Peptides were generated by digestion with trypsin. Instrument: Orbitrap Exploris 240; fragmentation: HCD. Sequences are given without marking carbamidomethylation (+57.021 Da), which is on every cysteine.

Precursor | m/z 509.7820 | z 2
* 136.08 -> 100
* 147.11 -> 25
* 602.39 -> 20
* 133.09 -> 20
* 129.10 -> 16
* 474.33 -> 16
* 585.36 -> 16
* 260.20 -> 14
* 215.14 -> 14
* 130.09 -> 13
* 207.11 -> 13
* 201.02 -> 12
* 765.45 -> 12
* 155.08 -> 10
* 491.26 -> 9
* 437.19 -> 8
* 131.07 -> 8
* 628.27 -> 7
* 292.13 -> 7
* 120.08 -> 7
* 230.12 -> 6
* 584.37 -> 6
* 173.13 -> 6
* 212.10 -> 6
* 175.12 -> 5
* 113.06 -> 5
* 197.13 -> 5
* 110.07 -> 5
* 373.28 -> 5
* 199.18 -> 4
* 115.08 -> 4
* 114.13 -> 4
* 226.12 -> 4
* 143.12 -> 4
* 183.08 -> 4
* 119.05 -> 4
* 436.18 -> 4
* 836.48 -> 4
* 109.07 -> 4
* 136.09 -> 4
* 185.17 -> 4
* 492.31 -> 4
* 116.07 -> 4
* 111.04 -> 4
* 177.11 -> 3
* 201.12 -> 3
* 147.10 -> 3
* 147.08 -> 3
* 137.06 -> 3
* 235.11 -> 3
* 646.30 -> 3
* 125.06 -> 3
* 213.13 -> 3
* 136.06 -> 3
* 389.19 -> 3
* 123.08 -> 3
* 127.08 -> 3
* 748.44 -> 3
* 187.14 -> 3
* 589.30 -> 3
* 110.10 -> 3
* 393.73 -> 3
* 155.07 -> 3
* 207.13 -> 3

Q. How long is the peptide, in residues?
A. Its length is 9 residues.

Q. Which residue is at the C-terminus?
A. Lysine, i.e. K.

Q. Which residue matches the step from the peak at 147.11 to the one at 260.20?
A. The separation is 113.09, consistent with leucine or isoleucine (L/I) at residue mass 113.08.

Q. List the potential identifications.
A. [-17.0265]-QAAYQTLLK
Match probability: 0.99
Also possible: n/a

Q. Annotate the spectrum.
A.
y1-H2O+: 129.10
y1-NH3+: 130.09
immonium Y: 136.08
y1+: 147.11
a2+: 155.08
b2+: 183.08
int. TL-CO: 187.14
int. TL-H2O: 197.13
int. AY-CO: 207.11
int. QT-H2O: 212.10
int. TL: 215.14
a3+: 226.12
int. QT: 230.12
int. AY: 235.11
y2+: 260.20
int. YQ: 292.13
y3+: 373.28
y4+: 474.33
y5-H2O+: 584.37
y5-NH3+: 585.36
y5+: 602.39
b6-H2O+: 628.27
y6+: 765.45
y7+: 836.48

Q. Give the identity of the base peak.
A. The ion immonium Y accounts for m/z 136.08: the immonium ion of tyrosine.